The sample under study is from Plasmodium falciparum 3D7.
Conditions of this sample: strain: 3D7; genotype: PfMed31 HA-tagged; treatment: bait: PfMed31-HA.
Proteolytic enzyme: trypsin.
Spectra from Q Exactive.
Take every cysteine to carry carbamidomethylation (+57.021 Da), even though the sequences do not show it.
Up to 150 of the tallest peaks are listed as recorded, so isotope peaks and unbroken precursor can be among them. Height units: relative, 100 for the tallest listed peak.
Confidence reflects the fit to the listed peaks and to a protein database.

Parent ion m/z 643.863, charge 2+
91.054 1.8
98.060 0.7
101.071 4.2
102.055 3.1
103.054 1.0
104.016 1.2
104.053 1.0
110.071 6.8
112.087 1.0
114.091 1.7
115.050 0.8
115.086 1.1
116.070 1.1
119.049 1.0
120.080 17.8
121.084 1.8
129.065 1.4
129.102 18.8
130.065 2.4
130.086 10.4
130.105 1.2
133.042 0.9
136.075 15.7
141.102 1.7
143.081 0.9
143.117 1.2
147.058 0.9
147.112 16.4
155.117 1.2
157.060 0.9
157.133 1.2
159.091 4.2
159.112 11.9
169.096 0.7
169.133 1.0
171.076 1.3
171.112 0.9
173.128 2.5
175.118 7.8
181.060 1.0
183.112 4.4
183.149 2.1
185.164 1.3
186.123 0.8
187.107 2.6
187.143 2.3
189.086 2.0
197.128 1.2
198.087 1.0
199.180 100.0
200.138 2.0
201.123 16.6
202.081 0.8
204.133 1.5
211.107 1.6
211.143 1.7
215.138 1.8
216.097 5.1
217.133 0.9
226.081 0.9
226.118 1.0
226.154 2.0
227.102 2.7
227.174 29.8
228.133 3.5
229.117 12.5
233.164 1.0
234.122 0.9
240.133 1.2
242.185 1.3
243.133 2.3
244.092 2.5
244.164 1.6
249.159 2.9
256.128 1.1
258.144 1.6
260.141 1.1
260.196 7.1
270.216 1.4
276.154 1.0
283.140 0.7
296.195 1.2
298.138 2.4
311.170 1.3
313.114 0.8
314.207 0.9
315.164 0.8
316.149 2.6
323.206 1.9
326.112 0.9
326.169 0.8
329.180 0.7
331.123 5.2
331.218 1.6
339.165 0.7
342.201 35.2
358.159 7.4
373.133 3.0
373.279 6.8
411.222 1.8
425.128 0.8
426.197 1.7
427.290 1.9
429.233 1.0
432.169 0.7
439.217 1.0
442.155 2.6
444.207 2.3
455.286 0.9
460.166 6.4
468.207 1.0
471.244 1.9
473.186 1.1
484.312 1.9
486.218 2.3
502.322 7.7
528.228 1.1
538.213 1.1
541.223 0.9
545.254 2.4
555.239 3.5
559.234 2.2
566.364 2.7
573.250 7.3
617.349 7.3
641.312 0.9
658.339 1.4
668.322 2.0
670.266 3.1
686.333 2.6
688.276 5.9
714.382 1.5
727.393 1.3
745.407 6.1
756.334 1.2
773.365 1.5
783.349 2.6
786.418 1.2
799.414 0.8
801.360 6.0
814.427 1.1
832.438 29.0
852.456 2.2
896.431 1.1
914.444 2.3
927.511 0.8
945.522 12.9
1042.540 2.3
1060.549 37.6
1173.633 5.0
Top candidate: LLDLSQDELIK
How sure: high
Modifications: none | Calculated mass: 1285.7129 Da | Matched intensity: 67% | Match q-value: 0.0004 | Organism: Plasmodium falciparum | Stretches of unproven order: none
Labelled peaks: 199.18 [a_2], 1060.55 [y_9], 342.20 [b_3], 227.17 [b_2], 832.44 [y_7], 129.10 [y_1-H2O], 201.12 [int LS], 147.11 [y_1], 945.52 [y_8], 229.12 [int LD], 130.09 [y_1-NH3], 502.32 [y_4], 358.16 [int DEL], 617.35 [y_5], 260.20 [y_2], 373.28 [y_3], 460.17 [int SQDE], 745.41 [y_6], 331.12 [int SQD], 216.10 [int SQ], 1173.63 [y_10], 183.11 [int LS-H2O], 101.07 [Imm-Q], 102.06 [Imm-E], 373.13 [int QDE], 316.15 [int DLS], 173.13 [int LS-CO], 244.09 [int QD], 298.14 [int DLS-H2O], 914.44 [b_8], 243.13 [int EL], 486.22 [int QDEL], 1042.54 [y_9-H2O], 444.21 [int DLSQ], 484.31 [y_4-H2O], 427.29 [a_4], 471.24 [int DELI], 215.14 [int EL-CO], 311.17 [int LSQ-H2O], 727.39 [y_6-H2O], 242.19 [y_2-H2O], 130.11 [y_1-H2O iso1], 896.43 [b_8-H2O], 814.43 [y_7-H2O], 429.23 [int LDLS], 198.09 [int SQ-H2O], 314.21 [a_3], 455.29 [b_4], 313.11 [int SQD-H2O], 927.51 [y_8-H2O], 329.18 [int LSQ]